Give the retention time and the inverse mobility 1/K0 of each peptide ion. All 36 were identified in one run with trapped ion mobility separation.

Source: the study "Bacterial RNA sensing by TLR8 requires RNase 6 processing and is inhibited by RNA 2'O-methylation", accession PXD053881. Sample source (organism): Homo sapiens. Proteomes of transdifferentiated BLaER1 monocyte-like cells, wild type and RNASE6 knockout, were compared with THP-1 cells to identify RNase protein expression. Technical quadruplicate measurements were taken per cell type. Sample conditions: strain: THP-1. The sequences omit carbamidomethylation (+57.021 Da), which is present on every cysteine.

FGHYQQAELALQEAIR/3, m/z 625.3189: 65.7 min, 1/K0 0.837
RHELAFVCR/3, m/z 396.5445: 36.8 min, 1/K0 0.763
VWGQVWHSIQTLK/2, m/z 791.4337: 67.8 min, 1/K0 1.117
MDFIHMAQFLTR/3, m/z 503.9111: 85.2 min, 1/K0 0.783
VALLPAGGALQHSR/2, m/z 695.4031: 38.6 min, 1/K0 1.035
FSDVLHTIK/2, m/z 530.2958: 34.8 min, 1/K0 0.902
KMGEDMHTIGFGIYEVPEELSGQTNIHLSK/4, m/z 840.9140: 77.4 min, 1/K0 1.010
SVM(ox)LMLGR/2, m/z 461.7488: 45.0 min, 1/K0 0.805
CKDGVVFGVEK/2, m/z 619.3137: 22.2 min, 1/K0 0.909
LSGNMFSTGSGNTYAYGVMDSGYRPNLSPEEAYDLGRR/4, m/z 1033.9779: 76.4 min, 1/K0 1.138
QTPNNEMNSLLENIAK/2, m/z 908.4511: 76.0 min, 1/K0 1.138
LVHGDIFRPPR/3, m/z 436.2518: 27.1 min, 1/K0 0.818
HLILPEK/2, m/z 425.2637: 15.6 min, 1/K0 0.846
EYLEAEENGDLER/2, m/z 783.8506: 35.4 min, 1/K0 1.038
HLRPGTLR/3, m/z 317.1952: 5.9 min, 1/K0 0.693
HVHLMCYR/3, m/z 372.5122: 10.7 min, 1/K0 0.729
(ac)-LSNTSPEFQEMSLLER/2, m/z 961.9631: 79.1 min, 1/K0 1.146
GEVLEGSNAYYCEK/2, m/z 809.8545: 33.2 min, 1/K0 1.028
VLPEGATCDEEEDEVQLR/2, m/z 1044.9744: 47.9 min, 1/K0 1.158
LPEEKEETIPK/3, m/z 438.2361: 17.0 min, 1/K0 0.726
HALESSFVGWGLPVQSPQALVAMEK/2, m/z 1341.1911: 85.0 min, 1/K0 1.360
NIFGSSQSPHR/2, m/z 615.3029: 13.9 min, 1/K0 0.941
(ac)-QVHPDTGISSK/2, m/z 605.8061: 14.5 min, 1/K0 0.906
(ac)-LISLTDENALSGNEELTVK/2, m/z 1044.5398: 82.8 min, 1/K0 1.197
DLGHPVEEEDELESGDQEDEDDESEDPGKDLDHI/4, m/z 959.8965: 63.8 min, 1/K0 0.916
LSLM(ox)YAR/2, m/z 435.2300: 28.7 min, 1/K0 0.806
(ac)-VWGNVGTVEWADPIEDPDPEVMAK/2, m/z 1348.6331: 90.2 min, 1/K0 1.331
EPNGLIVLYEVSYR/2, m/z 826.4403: 81.7 min, 1/K0 1.062
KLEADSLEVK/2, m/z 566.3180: 20.1 min, 1/K0 0.884
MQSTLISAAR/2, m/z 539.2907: 26.7 min, 1/K0 0.851
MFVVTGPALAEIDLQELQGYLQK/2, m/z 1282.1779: 93.9 min, 1/K0 1.349
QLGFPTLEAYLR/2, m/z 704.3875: 84.2 min, 1/K0 0.990
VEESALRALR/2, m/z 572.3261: 40.9 min, 1/K0 0.908
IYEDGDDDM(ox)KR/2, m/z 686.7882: 6.6 min, 1/K0 0.966
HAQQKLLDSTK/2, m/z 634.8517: 2.7 min, 1/K0 0.950
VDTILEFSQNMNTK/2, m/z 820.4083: 66.7 min, 1/K0 1.048